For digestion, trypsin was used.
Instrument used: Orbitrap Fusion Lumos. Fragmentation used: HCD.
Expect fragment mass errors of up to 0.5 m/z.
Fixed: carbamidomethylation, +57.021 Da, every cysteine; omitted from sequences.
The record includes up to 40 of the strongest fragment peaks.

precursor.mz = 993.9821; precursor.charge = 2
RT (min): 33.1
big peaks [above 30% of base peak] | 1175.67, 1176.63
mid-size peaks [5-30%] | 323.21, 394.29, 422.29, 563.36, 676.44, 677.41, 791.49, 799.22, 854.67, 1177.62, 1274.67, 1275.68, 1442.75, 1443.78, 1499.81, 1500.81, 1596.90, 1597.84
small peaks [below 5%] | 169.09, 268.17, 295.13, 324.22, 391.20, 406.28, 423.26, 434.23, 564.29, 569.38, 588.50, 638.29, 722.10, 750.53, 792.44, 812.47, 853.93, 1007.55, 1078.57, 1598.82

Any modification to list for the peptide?
Nope.

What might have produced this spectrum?
FDQPGPAVPATDDLPYQR
Posterior probability: 99%

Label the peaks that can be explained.
1175.67	y10+
1176.63	y10+ iso1
676.44	y5+
799.22	y15++
1597.84	y15+ iso1
1596.90	y15+
1442.75	y13+
1443.78	y13+ iso1
563.36	y4+
1274.67	y11+
677.41	y5+ iso1
1275.68	y11+ iso1
791.49	y6+
1499.81	y14+
1500.81	y14+ iso1
391.20	b3+
588.50	y10++
750.53	y14++
812.47	b8+
564.29	y4+ iso1
792.44	y6+ iso1
1007.55	y8+
1078.57	y9+
722.10	y13++